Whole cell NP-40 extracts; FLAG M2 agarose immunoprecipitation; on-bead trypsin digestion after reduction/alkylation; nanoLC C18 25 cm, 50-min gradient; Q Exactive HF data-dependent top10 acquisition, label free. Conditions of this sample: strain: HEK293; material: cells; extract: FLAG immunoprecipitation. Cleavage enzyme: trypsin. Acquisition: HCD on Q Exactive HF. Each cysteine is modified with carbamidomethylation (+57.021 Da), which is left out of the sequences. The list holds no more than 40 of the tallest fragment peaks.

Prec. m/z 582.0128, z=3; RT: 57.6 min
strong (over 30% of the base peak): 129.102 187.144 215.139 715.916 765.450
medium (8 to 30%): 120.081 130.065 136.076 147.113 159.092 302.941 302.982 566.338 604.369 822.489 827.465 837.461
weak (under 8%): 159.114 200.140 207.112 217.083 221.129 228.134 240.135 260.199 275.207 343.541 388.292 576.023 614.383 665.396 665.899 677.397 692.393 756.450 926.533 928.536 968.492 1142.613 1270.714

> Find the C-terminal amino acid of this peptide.
That is lysine (K).

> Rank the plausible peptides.
TLVTLREDLVSEKLK [almost certain, 99%]

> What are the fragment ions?
147.11 (y1) | 260.20 (y2) | 388.29 (y3) | 604.37 (y5) | 665.40 (y11 2+) | 715.92 (y12 2+) | 765.45 (y13 2+) | 215.14 (b2) | 129.10 (y1-H2O) | 756.45 (y13-H2O 2+) | 187.14 (a2) | 217.08 (internal-SE) | 665.90 (y11 2+ isotope)